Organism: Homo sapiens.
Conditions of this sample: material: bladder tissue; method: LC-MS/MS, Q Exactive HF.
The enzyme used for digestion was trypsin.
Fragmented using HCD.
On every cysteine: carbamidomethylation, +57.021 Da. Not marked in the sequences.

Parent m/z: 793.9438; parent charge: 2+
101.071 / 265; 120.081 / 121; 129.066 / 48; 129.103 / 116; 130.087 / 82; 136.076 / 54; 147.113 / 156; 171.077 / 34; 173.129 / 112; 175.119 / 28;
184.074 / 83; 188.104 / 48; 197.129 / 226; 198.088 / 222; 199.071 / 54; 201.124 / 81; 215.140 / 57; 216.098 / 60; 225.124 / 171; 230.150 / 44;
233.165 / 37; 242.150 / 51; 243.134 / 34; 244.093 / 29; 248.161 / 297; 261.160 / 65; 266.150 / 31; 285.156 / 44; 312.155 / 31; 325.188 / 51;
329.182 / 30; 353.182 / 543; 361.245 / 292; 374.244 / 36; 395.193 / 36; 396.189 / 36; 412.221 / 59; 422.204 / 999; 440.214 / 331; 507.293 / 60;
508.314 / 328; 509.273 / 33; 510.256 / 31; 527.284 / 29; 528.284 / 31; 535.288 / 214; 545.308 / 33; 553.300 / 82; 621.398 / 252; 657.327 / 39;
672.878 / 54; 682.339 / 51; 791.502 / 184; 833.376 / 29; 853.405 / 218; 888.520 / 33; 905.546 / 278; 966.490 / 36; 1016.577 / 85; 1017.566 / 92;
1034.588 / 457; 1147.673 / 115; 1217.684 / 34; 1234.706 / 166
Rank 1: (-17.03)-QIQSLENGILFLTK
Confidence: very strong
Alternative assignments: none
Modifications: cyclisation to pyroglutamate on the N-terminus
Elemental formula: C73H119N17O22
Monoisotopic mass: 1585.8716 Da
Error: +0.9 ppm
Share of listed intensity explained: 91%
Peak assignments: 147.113 = y_1 +K; 248.161 = y_2 +T; 361.245 = y_3 +L; 508.314 = y_4 +F; 621.398 = y_5 +L; 791.502 = y_7 +GI; 905.546 = y_8 +N; 1034.588 = y_9 +E; 1147.673 = y_10 +L; 1234.706 = y_11 +S; 225.124 = b_2 +(-17.03)-QI; 353.182 = b_3 +Q; 440.214 = b_4 +S; 553.300 = b_5 +L; 682.339 = b_6 +E; 853.405 = b_8 +NG; 966.490 = b_9 +I; 129.103 = y_1-H2O; 130.087 = y_1-NH3; 230.150 = y_2-H2O; 888.520 = y_8-NH3; 1016.577 = y_9-H2O; 1017.566 = y_9-NH3; 1217.684 = y_11-NH3; 672.878 = y_12-H2O++; 422.204 = b_4-H2O; 535.288 = b_5-H2O; 197.129 = a_2; 325.188 = a_3; 412.221 = a_4; 173.129 = internal SL-CO; 188.104 = internal QS-CO; 198.088 = internal QS-H2O; 201.124 = internal SL; 215.140 = internal LT; 216.098 = internal QS; 233.165 = internal LF-CO; 242.150 = internal IQ; 243.134 = internal LE; 244.093 = internal EN; 261.160 = internal LF; 285.156 = internal NGI; 329.182 = internal IQS; 374.244 = internal ILF; 101.071 = imm(Q); 120.081 = imm(F)